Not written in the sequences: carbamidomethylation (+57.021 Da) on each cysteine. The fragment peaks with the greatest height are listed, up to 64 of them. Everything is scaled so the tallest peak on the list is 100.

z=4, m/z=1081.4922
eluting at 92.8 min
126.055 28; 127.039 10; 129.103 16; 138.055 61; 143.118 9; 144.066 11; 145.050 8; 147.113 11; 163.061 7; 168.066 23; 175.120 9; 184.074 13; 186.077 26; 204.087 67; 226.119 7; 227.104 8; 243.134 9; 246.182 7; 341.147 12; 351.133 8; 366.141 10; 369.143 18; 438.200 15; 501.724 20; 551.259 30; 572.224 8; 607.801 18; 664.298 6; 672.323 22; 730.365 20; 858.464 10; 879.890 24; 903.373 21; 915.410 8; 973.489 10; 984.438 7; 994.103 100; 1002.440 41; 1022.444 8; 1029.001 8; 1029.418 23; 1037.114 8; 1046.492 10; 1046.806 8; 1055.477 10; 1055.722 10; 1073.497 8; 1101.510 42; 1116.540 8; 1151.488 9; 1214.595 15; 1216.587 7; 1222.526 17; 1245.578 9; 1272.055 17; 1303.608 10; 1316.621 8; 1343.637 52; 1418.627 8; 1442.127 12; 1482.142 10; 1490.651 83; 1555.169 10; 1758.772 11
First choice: DADNKTEEVVIEPPENPETQEEAPQDDSGADDKPEEEVK
Probability correct: 0.90
Modified residues: none
Elemental formula: C178H276N46O79
Precursor error: +9.3 ppm
Matched intensity: 60%
Source protein: Hypoxia up-regulated protein 1 (101746297, A0A1L6UW57)
Protein positions: 851-889
Observed mass: 4321.940 Da
Assignments: 147.113 = y_1, 246.182 = y_2, 730.365 = y_6, 858.464 = y_7, 973.489 = y_8, 1303.608 = y_12, 1418.627 = y_13, 1758.772 = y_16, 879.890 = y_16^2, 915.410 = y_17^2, 1272.055 = y_23^2, 1442.127 = y_26^2, 1490.651 = y_27^2, 994.103 = y_27^3, 1555.169 = y_28^2, 1037.114 = y_28^3, 903.373 = b_8, 1002.440 = b_9, 501.724 = b_9^2, 1101.510 = b_10, 551.259 = b_10^2, 1214.595 = b_11, 607.801 = b_11^2, 1343.637 = b_12, 672.323 = b_12^2, 129.103 = y_1-18, 1482.142 = y_27-17^2, 984.438 = b_9-18, 226.119 = int PQ, 227.104 = int EP, 243.134 = int IE, 341.147 = int PEN, 438.200 = int PPEN, 664.298 = int PPENPE

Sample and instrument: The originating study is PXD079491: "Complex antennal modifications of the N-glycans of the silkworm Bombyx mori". The biological source of the sample is Bombyx mori. Sample conditions: extract: HILIC glycopeptide enrichment, trypsin in-solution digest. Proteolysis: trypsin. MS instrument: Q Exactive HF | fragmentation: HCD.